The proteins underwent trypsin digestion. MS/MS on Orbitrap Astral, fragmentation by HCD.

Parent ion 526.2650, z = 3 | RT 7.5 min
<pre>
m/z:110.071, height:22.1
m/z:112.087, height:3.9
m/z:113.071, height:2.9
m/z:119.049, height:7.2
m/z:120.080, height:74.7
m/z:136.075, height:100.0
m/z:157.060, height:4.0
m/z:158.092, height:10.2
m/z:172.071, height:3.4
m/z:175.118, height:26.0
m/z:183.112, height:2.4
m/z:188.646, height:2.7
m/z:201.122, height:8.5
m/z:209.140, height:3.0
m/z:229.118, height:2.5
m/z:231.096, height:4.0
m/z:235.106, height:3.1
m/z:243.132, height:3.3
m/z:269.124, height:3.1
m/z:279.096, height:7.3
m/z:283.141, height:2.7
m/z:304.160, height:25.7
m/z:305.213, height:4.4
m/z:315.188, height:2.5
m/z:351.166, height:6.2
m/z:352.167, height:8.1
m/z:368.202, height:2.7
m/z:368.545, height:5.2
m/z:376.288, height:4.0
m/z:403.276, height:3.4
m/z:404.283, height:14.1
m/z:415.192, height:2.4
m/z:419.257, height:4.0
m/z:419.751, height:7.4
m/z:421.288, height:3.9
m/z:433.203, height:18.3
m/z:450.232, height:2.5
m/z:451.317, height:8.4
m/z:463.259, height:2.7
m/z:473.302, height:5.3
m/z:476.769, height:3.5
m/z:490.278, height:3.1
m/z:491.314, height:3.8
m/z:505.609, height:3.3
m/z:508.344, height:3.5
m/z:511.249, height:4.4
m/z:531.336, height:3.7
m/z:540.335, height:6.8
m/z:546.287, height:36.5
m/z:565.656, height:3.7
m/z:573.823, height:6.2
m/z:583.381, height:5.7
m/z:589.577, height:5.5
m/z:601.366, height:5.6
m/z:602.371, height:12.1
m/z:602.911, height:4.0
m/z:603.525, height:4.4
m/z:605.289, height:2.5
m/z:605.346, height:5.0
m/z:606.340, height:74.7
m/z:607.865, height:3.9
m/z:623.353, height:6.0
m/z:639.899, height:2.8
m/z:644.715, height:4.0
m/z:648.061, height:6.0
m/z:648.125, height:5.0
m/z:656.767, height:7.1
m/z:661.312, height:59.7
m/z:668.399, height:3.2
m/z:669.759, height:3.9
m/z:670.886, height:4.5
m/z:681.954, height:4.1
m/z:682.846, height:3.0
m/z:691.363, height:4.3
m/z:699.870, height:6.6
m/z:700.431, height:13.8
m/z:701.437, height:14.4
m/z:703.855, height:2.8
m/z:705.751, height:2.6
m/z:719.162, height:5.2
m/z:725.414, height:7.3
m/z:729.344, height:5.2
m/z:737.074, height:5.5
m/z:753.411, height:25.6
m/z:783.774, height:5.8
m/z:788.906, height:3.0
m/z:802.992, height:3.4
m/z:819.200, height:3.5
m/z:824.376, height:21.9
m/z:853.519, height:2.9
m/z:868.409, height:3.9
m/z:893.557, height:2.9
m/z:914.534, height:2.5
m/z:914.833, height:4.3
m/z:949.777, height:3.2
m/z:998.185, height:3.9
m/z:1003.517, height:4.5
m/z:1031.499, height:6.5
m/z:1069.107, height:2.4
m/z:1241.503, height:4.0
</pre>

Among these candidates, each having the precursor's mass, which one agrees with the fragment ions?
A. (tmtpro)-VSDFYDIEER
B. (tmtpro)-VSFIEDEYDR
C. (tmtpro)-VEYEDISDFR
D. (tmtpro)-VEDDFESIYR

A fits best.

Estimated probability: 99%
Identified fragments: imm R-17 at 112.087; imm F at 120.080; imm Y at 136.075; y1-17 at 158.092; y1 at 175.118; internal DI-28 at 201.122; internal DI at 229.118; internal IE at 243.132; internal YD at 279.096; y2 at 304.160; cleaved tag at 305.213; a1 at 376.288; b1 at 404.283; y3-18 at 415.192; y3 at 433.203; b2-18 at 473.302; b2 at 491.314; y4 at 546.287; b3 at 606.340; y5 at 661.312; a4 at 725.414; b4 at 753.411; y6 at 824.376; b6 at 1031.499